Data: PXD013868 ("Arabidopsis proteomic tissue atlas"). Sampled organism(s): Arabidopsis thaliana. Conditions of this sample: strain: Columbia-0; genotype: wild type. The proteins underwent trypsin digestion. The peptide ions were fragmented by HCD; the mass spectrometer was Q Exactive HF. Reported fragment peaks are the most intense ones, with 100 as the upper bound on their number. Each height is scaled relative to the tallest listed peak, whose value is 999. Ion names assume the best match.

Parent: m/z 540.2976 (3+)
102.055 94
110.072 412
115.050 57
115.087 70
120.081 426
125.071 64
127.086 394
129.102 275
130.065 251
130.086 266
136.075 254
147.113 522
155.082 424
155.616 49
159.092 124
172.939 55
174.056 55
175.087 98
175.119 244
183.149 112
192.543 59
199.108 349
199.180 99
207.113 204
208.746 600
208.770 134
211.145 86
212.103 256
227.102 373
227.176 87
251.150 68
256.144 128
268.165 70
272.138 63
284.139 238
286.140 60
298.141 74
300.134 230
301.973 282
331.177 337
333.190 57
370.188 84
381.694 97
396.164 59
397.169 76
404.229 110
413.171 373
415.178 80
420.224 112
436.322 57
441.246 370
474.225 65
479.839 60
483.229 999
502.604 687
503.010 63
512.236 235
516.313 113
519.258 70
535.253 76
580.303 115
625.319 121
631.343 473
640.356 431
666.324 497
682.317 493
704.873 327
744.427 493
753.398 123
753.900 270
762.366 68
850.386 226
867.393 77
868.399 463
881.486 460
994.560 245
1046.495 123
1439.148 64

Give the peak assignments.
175.119 is y1 +R, 516.313 is y4 +ELV, 631.343 is y5 +D, 744.427 is y6 +L, 881.486 is y7 +H, 441.246 is y7²⁺, 994.560 is y8 +I, 640.356 is y11²⁺ +ADV, 704.873 is y12²⁺ +E, 753.398 is y13²⁺ +P, 502.604 is y13³⁺, 211.145 is b2 +IP, 625.319 is b6, 183.149 is a2, 286.140 is internal ADV, 298.141 is internal PEA, 512.236 is internal PEADV, 102.055 is immonium E, 110.072 is immonium H

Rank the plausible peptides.
IPEADVIHLDELVR
P(correct): 0.99